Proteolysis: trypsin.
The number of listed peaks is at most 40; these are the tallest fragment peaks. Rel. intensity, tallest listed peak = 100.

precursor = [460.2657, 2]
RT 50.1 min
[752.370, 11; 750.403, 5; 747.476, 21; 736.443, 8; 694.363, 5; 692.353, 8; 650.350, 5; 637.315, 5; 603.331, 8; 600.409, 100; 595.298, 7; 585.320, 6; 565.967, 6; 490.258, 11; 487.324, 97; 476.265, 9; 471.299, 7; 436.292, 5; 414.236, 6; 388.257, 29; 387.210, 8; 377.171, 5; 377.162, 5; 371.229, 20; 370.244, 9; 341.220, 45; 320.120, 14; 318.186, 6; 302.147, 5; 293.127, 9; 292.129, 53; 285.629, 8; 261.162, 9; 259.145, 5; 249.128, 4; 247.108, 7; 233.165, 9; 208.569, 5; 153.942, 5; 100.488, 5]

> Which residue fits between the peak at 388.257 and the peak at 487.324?
For a gap of 99.067, the match is valine (V), with residue mass 99.068.

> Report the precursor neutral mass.
918.517 Da = 2 × (m/z − 1.00728).

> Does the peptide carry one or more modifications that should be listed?
Yes, the following: carbamidomethylation on the N-terminus.

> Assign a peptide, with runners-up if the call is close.
(cam)-DFLVQIK (probable); else D(cam)FLVQIK (outside chance)
The doubt is over which residue is modified.

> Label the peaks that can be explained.
y3+: 388.257
y4+: 487.324
y5+: 600.409
y6+: 747.476
b2+: 320.120
y3-H2O+: 370.244
y3-NH3+: 371.229
a2+: 292.129
internal-FL-CO: 233.165
internal-FL: 261.162
internal-LVQ: 341.220

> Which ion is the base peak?
The m/z 600.409 peak is y5+, meaning the last 5 residues (LVQIK), charge 1+.

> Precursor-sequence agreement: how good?
Using the theoretical m/z of 460.2660, one obtains an error of -0.7 ppm.

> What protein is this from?
Exportin-1 (XPO1, O14980), residues 1017 to 1023.